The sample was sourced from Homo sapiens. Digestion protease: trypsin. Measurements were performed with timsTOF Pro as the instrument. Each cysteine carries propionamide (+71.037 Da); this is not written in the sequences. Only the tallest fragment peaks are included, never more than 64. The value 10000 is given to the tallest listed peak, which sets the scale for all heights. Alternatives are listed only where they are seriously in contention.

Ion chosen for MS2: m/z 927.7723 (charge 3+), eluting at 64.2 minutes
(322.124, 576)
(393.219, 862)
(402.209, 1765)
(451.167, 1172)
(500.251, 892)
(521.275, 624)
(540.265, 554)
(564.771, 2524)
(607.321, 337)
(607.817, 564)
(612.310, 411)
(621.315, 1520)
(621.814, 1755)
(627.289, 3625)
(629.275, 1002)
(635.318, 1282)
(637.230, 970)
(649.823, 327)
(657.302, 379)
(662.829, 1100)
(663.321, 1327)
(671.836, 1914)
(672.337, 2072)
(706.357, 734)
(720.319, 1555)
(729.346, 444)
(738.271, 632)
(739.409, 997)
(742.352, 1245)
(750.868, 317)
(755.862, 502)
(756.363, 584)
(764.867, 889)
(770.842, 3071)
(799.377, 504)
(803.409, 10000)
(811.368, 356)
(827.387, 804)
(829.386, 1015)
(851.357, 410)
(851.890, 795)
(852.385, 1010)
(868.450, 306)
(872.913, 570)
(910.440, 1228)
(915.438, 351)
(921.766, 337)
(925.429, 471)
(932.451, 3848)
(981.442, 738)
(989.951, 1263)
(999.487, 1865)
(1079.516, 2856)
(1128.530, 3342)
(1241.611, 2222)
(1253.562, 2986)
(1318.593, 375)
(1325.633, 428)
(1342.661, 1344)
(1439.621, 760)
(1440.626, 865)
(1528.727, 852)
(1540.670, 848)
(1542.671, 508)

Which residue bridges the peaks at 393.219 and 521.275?
Measured gap 128.056 versus residue mass 128.059: a match to glutamine (Q).

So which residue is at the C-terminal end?
K = lysine.

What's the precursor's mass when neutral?
The value is 2780.295 Da, the product of (m/z − 1.00728) and 3.

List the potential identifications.
AYHEQLSVAEITN(+0.98)ACFEPANQM(+15.99)VK
Est. probability: 98%

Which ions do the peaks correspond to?
* 322.124 = int CF
* 393.219 = y3+
* 402.209 = y7++
* 451.167 = int CFE
* 500.251 = b9++
* 521.275 = y4+
* 540.265 = y9++
* 564.771 = b10++
* 612.310 = b11-H2O++
* 621.315 = b11++
* 621.814 = b11++ 13C
* 627.289 = y10++
* 629.275 = b5+
* 635.318 = y5+
* 657.302 = int PANQM(+15.99)V
* 662.829 = b12-H2O++
* 663.321 = b12-NH3++
* 671.836 = b12++
* 672.337 = b12++ 13C
* 706.357 = y6+
* 720.319 = y12++
* 729.346 = b13++
* 739.409 = y7-CH4SO+
* 742.352 = b6+
* 755.862 = b14-H2O++
* 756.363 = b14-NH3++
* 764.867 = b14++
* 770.842 = y13++
* 803.409 = y7+
* 811.368 = b7-H2O+
* 827.387 = y14++
* 829.386 = b7+
* 851.890 = b15++
* 852.385 = b15++ 13C
* 868.450 = y8-CH4SO+
* 910.440 = b8-H2O+
* 915.438 = y8-NH3+
* 921.766 = prec-H2O+++
* 925.429 = b16++
* 932.451 = y8+
* 981.442 = b17-NH3++
* 989.951 = b17++
* 999.487 = b9+
* 1079.516 = y9+
* 1128.530 = b10+
* 1241.611 = b11+
* 1253.562 = y10+
* 1325.633 = b12-NH3+
* 1342.661 = b12+
* 1439.621 = y12+
* 1440.626 = y12+ 13C
* 1528.727 = b14+
* 1540.670 = y13+

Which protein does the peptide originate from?
Tubulin alpha-1A chain (TUBA1A, Q71U36), residues 281 to 304 (not unique: other genes encoding it, 4).